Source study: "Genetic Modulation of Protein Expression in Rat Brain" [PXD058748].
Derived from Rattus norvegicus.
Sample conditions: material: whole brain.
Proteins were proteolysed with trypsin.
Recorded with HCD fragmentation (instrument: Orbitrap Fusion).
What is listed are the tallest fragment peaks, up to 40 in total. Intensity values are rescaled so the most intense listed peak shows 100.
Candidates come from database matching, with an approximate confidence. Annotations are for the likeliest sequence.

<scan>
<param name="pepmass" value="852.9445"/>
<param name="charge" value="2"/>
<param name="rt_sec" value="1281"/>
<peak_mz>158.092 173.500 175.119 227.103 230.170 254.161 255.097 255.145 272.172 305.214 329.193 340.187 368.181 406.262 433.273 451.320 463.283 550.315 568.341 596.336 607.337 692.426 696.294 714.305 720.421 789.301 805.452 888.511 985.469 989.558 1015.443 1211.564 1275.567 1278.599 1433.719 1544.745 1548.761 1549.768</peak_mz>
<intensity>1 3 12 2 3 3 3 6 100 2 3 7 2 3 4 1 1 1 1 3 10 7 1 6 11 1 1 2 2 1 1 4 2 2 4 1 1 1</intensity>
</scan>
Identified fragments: {"y1": 175.12, "y2": 272.17, "y11": 985.47, "b1": 406.26, "b2": 463.28, "b3": 550.32, "b4": 607.34, "b5": 720.42, "b7": 888.51, "b8": 989.56, "b14": 1433.72, "y1-NH3": 158.09, "y2-H2O": 254.16, "y2-NH3": 255.15, "a5": 692.43, "intact tag": 305.21}
Top hit: [TMTpro]-TGSGIPATGGGTGDPR (0.99)
Monoisotopic mass: 1703.8763 Da
Explained intensity: 76%
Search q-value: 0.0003
Taxon: Rattus norvegicus